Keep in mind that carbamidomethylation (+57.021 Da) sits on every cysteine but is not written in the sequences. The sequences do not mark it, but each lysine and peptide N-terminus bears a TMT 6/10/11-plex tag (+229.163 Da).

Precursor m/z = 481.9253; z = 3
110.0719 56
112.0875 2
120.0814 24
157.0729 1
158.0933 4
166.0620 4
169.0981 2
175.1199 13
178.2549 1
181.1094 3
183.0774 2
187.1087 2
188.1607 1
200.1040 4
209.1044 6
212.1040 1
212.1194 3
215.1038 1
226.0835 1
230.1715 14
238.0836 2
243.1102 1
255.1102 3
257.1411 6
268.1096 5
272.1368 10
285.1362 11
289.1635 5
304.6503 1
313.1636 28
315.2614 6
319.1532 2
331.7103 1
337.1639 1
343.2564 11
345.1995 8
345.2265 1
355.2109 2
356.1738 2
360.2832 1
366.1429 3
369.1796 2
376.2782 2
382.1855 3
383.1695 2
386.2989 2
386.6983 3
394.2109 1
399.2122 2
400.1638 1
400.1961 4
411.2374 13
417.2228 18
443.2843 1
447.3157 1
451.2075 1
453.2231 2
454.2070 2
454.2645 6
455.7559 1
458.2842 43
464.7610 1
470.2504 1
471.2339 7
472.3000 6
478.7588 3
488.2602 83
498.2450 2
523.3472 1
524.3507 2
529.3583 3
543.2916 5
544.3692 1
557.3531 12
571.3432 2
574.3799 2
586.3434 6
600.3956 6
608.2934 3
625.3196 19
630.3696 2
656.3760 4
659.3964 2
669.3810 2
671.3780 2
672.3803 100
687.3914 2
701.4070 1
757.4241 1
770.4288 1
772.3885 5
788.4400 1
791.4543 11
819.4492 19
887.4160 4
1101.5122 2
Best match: LDVDFHAQNR
Est. probability: 0.99
Modifications: only the fixed ones | Chemical formula: C60[13C]4H99N18[15N]O19 | Error: +4.9 ppm | Share of listed intensity explained: 80% | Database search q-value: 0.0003 | Protein match: histidine kinase (Dhaf_1231, B8G173) | Organism: Desulfitobacterium hafniense | Precursor neutral mass: 1442.754 Da | Order taken from the database: none
Assigned peaks: 672.3803 [b4], 488.2602 [y4], 110.0719 [imm H], 458.2842 [b2], 313.1636 [y5++], 120.0814 [imm F], 819.4492 [b5], 625.3196 [y5], 417.2228 [y3], 230.1715 [intact tag], 175.1199 [y1], 557.3531 [b3], 285.1362 [internal FH], 343.2564 [b1], 791.4543 [a5], 272.1368 [y2-NH3], 471.2339 [y4-NH3], 209.1044 [internal HA], 257.1411 [internal FH-CO], 315.2614 [a1], 772.3885 [y6], 289.1635 [y2], 400.1961 [y3-NH3], 200.1040 [internal AQ], 158.0933 [y1-NH3], 887.4160 [y7], 386.6983 [y6++], 608.2934 [y5-NH3], 529.3583 [a3], 181.1094 [internal HA-CO], 478.7588 [b6++], 399.2122 [y3-H2O], 112.0875 [imm R-NH3], 356.1738 [internal FHA], 187.1087 [internal DV-CO], 1101.5122 [y9], 400.1638 [internal DFH], 304.6503 [y5-NH3++], 451.2075 [internal HAQN], 215.1038 [internal DV], 243.1102 [internal QN], 470.2504 [y4-H2O], 337.1639 [internal HAQ]

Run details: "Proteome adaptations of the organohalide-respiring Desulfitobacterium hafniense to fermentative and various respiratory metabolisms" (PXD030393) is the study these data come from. This sample is of Desulfitobacterium hafniense DCB-2 origin. The sample: strain: DCB-2; material: cells; extract: OFF-Gel peptide fraction; fraction: 05. Proteolysis was carried out with trypsin. Instrument: Orbitrap Fusion Lumos; fragmentation: HCD.